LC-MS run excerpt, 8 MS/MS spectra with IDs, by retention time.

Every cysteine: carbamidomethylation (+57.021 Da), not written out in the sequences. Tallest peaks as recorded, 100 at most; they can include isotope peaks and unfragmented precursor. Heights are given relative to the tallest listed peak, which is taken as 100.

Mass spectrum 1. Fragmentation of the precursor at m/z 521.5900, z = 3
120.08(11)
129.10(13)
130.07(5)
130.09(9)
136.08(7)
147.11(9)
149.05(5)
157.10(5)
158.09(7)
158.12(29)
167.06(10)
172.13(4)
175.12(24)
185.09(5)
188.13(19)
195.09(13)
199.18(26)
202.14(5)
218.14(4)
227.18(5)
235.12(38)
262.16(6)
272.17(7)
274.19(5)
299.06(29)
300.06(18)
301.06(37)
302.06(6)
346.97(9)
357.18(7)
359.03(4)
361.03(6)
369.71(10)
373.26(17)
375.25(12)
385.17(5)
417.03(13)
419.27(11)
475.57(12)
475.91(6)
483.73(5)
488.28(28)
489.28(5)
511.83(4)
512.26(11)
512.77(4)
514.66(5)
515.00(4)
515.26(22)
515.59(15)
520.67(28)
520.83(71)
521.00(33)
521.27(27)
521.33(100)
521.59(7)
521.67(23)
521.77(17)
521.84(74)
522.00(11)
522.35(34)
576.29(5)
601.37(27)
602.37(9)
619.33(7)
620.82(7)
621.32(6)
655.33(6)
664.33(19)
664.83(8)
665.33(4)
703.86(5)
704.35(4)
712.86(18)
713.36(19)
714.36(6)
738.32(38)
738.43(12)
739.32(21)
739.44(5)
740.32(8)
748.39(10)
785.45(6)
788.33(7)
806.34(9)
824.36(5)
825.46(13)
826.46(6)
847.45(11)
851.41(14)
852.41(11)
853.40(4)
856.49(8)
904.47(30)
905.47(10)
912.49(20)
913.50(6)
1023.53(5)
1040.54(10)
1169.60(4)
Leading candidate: HPSAEQSSHIDVVR picked at isotope +1 (fairly high)
Modified residues: none
Protein: Protein virilizer homolog (VIRMA, Q69YN4)
Identified fragments: 175.12 y1 | 274.19 y2 | 373.26 y3 | 488.28 y4 | 601.37 y5 | 738.43 y6 | 369.71 y6²⁺ | 825.46 y7 | 912.49 y8 | 1040.54 y9 | 1169.60 y10 | 620.82 y11²⁺ | 664.33 y12²⁺ | 712.86 y13²⁺ | 475.57 y13³⁺ | 235.12 b2 | 824.36 b8 | 158.09 y1-NH3 | 1023.53 y9-NH3 | 512.26 y9-NH3²⁺ | 576.29 y10-H2O²⁺ | 655.33 y12-H2O²⁺ | 703.86 y13-H2O²⁺ | 806.34 b8-H2O | 515.26 p-H2O³⁺ | 385.17 int. PSAE | 475.91 y13³⁺ isotope | 489.28 y4 isotope | 512.77 y9-NH3²⁺ isotope | 515.59 p-H2O³⁺ isotope | 602.37 y5 isotope | 621.32 y11²⁺ isotope | 664.83 y12²⁺ isotope | 665.33 y12²⁺ 2nd isotope | 713.36 y13²⁺ isotope | 739.44 y6 isotope | 826.46 y7 isotope | 913.50 y8 isotope

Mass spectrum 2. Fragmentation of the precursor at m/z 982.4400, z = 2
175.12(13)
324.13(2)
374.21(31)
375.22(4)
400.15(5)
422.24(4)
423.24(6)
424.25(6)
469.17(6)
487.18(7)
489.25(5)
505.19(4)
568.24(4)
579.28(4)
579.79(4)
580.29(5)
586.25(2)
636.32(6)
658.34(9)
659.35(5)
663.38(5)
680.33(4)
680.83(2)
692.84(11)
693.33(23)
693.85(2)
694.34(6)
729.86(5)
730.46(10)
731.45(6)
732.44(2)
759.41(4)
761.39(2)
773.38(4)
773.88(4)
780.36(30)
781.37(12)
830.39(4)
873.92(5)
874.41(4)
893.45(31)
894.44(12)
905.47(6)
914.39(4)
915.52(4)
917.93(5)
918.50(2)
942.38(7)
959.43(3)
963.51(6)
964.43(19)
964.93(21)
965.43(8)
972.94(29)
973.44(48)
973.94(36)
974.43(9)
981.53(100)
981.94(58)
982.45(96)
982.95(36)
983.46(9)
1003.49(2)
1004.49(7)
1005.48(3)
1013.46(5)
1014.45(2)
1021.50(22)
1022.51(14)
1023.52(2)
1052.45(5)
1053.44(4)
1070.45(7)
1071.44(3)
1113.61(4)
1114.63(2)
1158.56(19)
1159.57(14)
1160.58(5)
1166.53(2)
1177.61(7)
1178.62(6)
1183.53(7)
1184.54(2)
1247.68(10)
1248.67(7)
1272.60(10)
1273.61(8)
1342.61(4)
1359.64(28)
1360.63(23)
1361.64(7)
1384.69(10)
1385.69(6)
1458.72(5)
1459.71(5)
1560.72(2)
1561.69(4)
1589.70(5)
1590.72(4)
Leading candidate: ESSNSVSNHQLSGFDQAR picked at isotope +1 (fairly high)
Modified residues: none
Protein: HBS1-like protein (HBS1L, Q9Y450)
Identified fragments: 175.12 y1 | 374.21 y3 | 489.25 y4 | 636.32 y5 | 693.33 y6 | 780.36 y7 | 893.45 y8 | 1021.50 y9 | 1158.56 y10 | 1272.60 y11 | 1359.64 y12 | 680.33 y12²⁺ | 1458.72 y13 | 729.86 y13²⁺ | 773.38 y14²⁺ | 830.39 y15²⁺ | 873.92 y16²⁺ | 505.19 b5 | 942.38 b9 | 1070.45 b10 | 1183.53 b11 | 1589.70 b15 | 1003.49 y9-H2O | 1004.49 y9-NH3 | 1342.61 y12-NH3 | 400.15 b4-H2O | 487.18 b5-H2O | 586.25 b6-H2O | 1052.45 b10-H2O | 1053.44 b10-NH3 | 1166.53 b11-NH3 | 1561.69 a15 | 972.94 p-H2O²⁺ | 973.44 p-NH3²⁺ | 981.94 p²⁺ | 375.22 y3 isotope | 680.83 y12²⁺ isotope | 694.34 y6 isotope | 773.88 y14²⁺ isotope | 781.37 y7 isotope | 874.41 y16²⁺ isotope | 894.44 y8 isotope | 973.94 p-NH3²⁺ isotope | 974.43 p-NH3²⁺ 2nd isotope | 982.45 p²⁺ isotope | 982.95 p²⁺ 2nd isotope | 1022.51 y9 isotope | 1023.52 y9 2nd isotope | 1159.57 y10 isotope | 1273.61 y11 isotope | 1360.63 y12 isotope | 1361.64 y12 2nd isotope | 1459.71 y13 isotope

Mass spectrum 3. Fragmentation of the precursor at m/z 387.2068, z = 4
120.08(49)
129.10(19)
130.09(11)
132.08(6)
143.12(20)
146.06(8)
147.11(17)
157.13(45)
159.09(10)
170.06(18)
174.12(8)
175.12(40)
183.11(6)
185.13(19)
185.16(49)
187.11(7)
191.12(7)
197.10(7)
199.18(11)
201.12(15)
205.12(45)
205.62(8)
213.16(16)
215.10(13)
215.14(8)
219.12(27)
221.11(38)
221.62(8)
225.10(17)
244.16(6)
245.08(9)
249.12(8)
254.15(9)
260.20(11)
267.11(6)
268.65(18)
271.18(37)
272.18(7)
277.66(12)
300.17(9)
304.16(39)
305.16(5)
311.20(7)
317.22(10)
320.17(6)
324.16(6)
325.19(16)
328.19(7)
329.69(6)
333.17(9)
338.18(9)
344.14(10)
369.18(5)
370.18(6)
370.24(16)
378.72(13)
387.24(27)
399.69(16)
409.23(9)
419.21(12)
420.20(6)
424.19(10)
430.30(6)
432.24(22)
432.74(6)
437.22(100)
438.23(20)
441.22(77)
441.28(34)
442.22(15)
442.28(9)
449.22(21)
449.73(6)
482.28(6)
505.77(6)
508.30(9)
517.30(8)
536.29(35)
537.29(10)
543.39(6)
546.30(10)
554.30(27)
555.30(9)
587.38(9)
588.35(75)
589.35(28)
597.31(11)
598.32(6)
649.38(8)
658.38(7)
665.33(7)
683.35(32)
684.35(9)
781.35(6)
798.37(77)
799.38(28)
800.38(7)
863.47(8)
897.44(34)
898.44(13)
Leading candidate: (+42.01)-GISHVIVDEIHER (fairly high)
Modified residues: acetylation on the N-terminus
Protein: ATP-dependent RNA helicase A (DHX9, Q08211)
Identified fragments: 175.12 y1 | 304.16 y2 | 441.22 y3 | 221.11 y3²⁺ | 554.30 y4 | 277.66 y4²⁺ | 683.35 y5 | 798.37 y6 | 399.69 y6²⁺ | 897.44 y7 | 449.22 y7²⁺ | 505.77 y8²⁺ | 863.47 b8 | 424.19 y3-NH3 | 536.29 y4-H2O | 268.65 y4-H2O²⁺ | 665.33 y5-H2O | 333.17 y5-H2O²⁺ | 781.35 y6-NH3 | 185.13 a2 | 320.17 int. ISH-H2O | 324.16 int. SHV | 328.19 int. IVD | 338.18 int. ISH | 344.14 int. VDE | 221.62 y3²⁺ isotope | 305.16 y2 isotope | 442.22 y3 isotope | 449.73 y7²⁺ isotope | 537.29 y4-H2O isotope | 555.30 y4 isotope | 684.35 y5 isotope | 799.38 y6 isotope | 800.38 y6 2nd isotope | 898.44 y7 isotope

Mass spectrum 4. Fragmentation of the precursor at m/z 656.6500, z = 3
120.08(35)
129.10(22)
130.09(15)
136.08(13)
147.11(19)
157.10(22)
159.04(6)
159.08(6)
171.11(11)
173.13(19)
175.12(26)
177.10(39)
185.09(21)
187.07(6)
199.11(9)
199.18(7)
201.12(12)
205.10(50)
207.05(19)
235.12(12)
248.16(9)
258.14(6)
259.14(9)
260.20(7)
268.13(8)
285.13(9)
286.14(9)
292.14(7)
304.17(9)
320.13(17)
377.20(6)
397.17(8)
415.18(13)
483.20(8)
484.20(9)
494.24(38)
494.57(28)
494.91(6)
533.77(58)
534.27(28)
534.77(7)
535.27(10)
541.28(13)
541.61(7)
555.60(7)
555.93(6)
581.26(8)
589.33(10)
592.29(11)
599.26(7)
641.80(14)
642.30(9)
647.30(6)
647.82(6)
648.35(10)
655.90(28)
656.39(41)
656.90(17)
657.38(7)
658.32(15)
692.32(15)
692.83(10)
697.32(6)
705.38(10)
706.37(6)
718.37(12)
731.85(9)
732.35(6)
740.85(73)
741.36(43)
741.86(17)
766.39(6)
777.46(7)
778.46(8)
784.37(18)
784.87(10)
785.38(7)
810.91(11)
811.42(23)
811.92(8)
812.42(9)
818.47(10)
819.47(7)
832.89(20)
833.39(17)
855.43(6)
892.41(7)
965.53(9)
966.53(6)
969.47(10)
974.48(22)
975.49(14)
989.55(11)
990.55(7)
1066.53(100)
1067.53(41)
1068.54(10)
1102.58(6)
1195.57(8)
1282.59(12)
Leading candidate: GFVPSPTSQ(+0.98)PGGHESLVDR (high)
Modified residues: deamidation on Q9
Protein: Valine--tRNA ligase (VARS1, P26640)
Identified fragments: 175.12 y1 | 589.33 y5 | 718.37 y6 | 855.43 y7 | 969.47 y9 | 1066.53 y10 | 533.77 y10²⁺ | 1195.57 y11 | 1282.59 y12 | 641.80 y12²⁺ | 692.32 y13²⁺ | 740.85 y14²⁺ | 784.37 y15²⁺ | 832.89 y16²⁺ | 555.60 y16³⁺ | 205.10 b2 | 304.17 b3 | 731.85 y14-H2O²⁺ | 177.10 a2 | 157.10 int. PS-CO | 171.11 int. PT-CO | 173.13 int. SL-CO | 185.09 int. PS | 199.11 int. PT | 201.12 int. SL | 268.13 int. SPT-H2O | 286.14 int. SPT | 415.18 int. PTSQ(+0.98) | 120.08 Imm-F | 534.27 y10²⁺ isotope | 534.77 y10²⁺ 2nd isotope | 555.93 y16³⁺ isotope | 642.30 y12²⁺ isotope | 692.83 y13²⁺ isotope | 732.35 y14-H2O²⁺ isotope | 741.36 y14²⁺ isotope | 741.86 y14²⁺ 2nd isotope | 784.87 y15²⁺ isotope | 785.38 y15²⁺ 2nd isotope | 833.39 y16²⁺ isotope | 1067.53 y10 isotope | 1068.54 y10 2nd isotope

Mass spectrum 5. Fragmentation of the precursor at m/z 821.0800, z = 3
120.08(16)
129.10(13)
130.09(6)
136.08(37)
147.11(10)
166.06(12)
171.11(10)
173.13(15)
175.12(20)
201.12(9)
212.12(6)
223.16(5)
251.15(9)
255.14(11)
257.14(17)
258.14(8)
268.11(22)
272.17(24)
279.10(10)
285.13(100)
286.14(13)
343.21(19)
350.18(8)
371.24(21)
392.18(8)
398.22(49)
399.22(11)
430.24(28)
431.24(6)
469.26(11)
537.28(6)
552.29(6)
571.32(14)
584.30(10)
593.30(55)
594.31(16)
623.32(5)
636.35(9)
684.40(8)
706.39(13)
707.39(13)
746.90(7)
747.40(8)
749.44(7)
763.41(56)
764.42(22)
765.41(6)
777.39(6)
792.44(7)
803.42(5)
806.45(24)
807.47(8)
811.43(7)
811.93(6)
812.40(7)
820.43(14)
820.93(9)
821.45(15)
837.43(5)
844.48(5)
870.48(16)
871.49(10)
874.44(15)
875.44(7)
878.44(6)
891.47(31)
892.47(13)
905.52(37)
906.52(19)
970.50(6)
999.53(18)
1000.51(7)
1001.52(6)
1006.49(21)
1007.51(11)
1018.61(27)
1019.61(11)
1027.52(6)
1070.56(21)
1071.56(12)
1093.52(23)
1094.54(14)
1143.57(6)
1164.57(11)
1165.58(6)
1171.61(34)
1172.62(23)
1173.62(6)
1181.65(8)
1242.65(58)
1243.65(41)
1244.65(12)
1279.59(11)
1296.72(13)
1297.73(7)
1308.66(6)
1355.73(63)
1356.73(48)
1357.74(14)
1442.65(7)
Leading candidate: LGVGAATHVVIYDASDQGLYSAPR picked at isotope +1 (fairly high)
Modified residues: none
Protein: 3-mercaptopyruvate sulfurtransferase (MPST, P25325)
Identified fragments: 175.12 y1 | 272.17 y2 | 343.21 y3 | 430.24 y4 | 593.30 y5 | 706.39 y6 | 763.41 y7 | 891.47 y8 | 1006.49 y9 | 1093.52 y10 | 1164.57 y11 | 1279.59 y12 | 1442.65 y13 | 171.11 b2 | 806.45 b9 | 905.52 b10 | 1018.61 b11 | 1143.57 b23²⁺ | 255.14 y2-NH3 | 874.44 y8-NH3 | 1007.51 b20-NH3²⁺ | 392.18 int. IYD | 136.08 Imm-Y | 431.24 y4 isotope | 594.31 y5 isotope | 707.39 y6 isotope | 764.42 y7 isotope | 875.44 y8-NH3 isotope | 892.47 y8 isotope | 906.52 b10 isotope | 1019.61 b11 isotope
Probable second peptide in the scan: FHLATAEWIAEPVR, charge 2, m/z 820.43; its peaks: 285.13 b2 | 371.24 y3 | 398.22 b3 | 469.26 b4 | 571.32 y5 | 684.40 y6 | 870.48 y7 | 999.53 y8 | 1070.56 y9 | 1171.61 y10 | 1242.65 y11 | 1355.73 y12

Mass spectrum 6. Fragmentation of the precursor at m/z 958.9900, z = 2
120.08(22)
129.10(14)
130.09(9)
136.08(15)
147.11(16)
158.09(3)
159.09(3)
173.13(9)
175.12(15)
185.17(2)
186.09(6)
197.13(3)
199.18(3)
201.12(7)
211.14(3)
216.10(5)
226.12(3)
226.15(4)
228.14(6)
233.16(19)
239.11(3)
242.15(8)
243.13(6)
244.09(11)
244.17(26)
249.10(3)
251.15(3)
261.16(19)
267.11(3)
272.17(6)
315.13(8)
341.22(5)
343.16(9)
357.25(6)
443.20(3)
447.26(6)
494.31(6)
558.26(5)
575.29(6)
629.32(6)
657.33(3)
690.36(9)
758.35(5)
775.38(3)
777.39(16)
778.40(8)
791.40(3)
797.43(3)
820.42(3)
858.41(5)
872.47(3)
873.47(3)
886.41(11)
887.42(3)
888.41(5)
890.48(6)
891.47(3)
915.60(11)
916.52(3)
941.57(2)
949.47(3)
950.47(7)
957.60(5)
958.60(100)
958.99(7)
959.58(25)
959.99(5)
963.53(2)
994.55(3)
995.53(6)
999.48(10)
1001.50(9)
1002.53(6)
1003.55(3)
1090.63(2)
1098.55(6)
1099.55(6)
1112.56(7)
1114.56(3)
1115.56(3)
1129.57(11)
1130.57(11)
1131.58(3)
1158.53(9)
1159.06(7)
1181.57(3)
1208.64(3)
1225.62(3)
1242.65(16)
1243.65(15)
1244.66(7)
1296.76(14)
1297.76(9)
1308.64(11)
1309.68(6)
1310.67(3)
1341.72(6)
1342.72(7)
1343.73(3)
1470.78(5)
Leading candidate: FLAN(+0.98)EVLQENYTHLPK (fairly high); FLANEVLQENYTHLPK picked at isotope +1 (very low)
Deamidation and a 13C precursor both add about 1 Da.
Modified residues: deamidation on N4
Protein: Wee1-like protein kinase (WEE1, P30291)
Identified fragments (best match): 147.11 y1 | 244.17 y2 | 357.25 y3 | 494.31 y4 | 872.47 y7 | 1001.50 y8 | 1129.57 y9 | 1242.65 y10 | 1341.72 y11 | 1470.78 y12 | 261.16 b2 | 129.10 y1-H2O | 130.09 y1-NH3 | 1112.56 y9-NH3 | 1225.62 y10-NH3 | 558.26 b5-H2O | 657.33 b6-H2O | 233.16 a2 | 950.47 p-NH3²⁺ | 958.99 p²⁺ | 341.22 int. VLQ | 120.08 Imm-F | 136.08 Imm-Y | 873.47 y7 isotope | 1130.57 y9 isotope | 1131.58 y9 2nd isotope | 1243.65 y10 isotope | 1244.66 y10 2nd isotope | 1342.72 y11 isotope | 1343.73 y11 2nd isotope

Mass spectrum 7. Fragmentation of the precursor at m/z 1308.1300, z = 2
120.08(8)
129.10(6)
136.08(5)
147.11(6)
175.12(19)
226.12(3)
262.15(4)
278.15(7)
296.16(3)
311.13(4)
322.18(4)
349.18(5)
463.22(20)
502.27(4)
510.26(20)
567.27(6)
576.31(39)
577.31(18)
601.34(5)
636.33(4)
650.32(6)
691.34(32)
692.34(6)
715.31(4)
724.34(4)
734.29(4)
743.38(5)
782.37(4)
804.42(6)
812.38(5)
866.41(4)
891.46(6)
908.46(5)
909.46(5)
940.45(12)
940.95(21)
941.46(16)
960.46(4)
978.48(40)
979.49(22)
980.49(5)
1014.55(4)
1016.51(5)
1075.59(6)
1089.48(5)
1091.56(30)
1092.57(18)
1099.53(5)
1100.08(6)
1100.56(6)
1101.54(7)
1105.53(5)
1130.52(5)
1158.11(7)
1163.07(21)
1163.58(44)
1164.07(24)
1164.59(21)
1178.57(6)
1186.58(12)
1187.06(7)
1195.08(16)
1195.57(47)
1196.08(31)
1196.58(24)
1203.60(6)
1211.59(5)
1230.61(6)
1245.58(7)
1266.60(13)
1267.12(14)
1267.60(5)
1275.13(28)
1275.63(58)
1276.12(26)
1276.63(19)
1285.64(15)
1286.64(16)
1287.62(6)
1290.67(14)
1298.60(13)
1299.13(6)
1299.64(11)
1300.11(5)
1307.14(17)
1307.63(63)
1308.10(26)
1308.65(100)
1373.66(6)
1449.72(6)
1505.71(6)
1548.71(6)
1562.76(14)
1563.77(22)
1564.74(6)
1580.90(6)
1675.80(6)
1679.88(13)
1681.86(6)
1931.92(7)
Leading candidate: Q(+0.98)IPPTVDGMLGGYGHISSIDINSSR (fairly high)
Modified residues: deamidation on Q1
Protein: N-terminal Xaa-Pro-Lys N-methyltransferase 1 (NTMT1, Q9BV86)
Identified fragments: 175.12 y1 | 262.15 y2 | 349.18 y3 | 463.22 y4 | 576.31 y5 | 691.34 y6 | 804.42 y7 | 891.46 y8 | 978.48 y9 | 1091.56 y10 | 1285.64 y12 | 1505.71 y14 | 1562.76 y15 | 1187.06 y23²⁺ | 940.45 b9 | 960.46 y9-H2O | 1211.59 y11-NH3 | 1178.57 y23-NH3²⁺ | 322.18 b3-H2O | 1299.13 p-H2O²⁺ | 1299.64 p-NH3²⁺ | 278.15 int. PPT-H2O | 296.16 int. PPT | 510.26 int. PPTVD | 567.27 int. PPTVDG | 136.08 Imm-Y | 577.31 y5 isotope | 692.34 y6 isotope | 979.49 y9 isotope | 980.49 y9 2nd isotope | 1092.57 y10 isotope | 1286.64 y12 isotope | 1563.77 y15 isotope

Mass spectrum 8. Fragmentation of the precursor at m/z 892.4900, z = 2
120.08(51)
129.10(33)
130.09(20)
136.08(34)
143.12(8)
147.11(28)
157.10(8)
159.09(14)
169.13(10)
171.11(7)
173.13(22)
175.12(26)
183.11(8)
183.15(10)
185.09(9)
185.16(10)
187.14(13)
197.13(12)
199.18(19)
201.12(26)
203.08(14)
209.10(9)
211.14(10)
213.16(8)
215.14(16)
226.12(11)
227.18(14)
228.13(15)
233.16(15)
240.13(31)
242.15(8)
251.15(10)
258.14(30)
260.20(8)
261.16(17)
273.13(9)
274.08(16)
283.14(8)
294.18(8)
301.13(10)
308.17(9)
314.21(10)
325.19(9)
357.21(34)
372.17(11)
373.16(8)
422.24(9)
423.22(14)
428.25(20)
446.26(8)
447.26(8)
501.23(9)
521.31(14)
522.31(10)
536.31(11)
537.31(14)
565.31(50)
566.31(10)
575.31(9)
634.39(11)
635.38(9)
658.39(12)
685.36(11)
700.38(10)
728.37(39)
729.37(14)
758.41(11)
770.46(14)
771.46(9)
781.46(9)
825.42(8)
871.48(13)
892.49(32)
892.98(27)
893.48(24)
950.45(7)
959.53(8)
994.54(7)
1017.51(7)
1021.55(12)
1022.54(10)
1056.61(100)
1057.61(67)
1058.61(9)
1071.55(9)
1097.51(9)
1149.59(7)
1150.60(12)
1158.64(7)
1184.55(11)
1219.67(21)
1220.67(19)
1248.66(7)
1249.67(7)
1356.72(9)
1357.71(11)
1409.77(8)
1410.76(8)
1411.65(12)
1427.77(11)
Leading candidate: (+43.01)-TLVAHYPPVQVLFEK (high)
Modified residues: carbamylation on the N-terminus
Protein: DNA mismatch repair protein Msh6 (MSH6, P52701)
Identified fragments: 147.11 y1 | 423.22 y3 | 536.31 y4 | 635.38 y5 | 1056.61 y9 | 1219.67 y10 | 1356.72 y11 | 1427.77 y12 | 258.14 b2 | 357.21 b3 | 428.25 b4 | 565.31 b5 | 728.37 b6 | 825.42 b7 | 1021.55 b9 | 575.31 b10²⁺ | 129.10 y1-H2O | 130.09 y1-NH3 | 1409.77 y12-H2O | 240.13 b2-H2O | 537.31 a5 | 700.38 a6 | 892.49 p²⁺ | 143.12 int. VA-CO | 169.13 int. PV-CO | 171.11 int. VA | 185.16 int. LV-CO | 197.13 int. PV | 209.10 int. AH | 213.16 int. LV | 228.13 int. VQ | 233.16 int. LF-CO | 261.16 int. LF | 273.13 int. HY-CO | 294.18 int. PPV | 301.13 int. HY | 308.17 int. VAH | 325.19 int. PVQ | 372.17 int. AHY | 422.24 int. PPVQ | 521.31 int. PPVQV | 634.39 int. PPVQVL | 120.08 Imm-F | 136.08 Imm-Y | 566.31 b5 isotope | 729.37 b6 isotope | 1057.61 y9 isotope | 1058.61 y9 2nd isotope | 1220.67 y10 isotope

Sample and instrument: Organism: Homo sapiens. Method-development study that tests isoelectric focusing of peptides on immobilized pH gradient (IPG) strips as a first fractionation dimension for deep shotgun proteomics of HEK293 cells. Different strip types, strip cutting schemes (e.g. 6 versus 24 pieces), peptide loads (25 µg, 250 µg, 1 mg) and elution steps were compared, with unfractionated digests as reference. Recorded for this sample: run type: fraction series; strain: HEK293; material: cells; dose: 250 µg peptide; fraction: 04. Peptides were produced with trypsin as the protease. Fragmentation by HCD.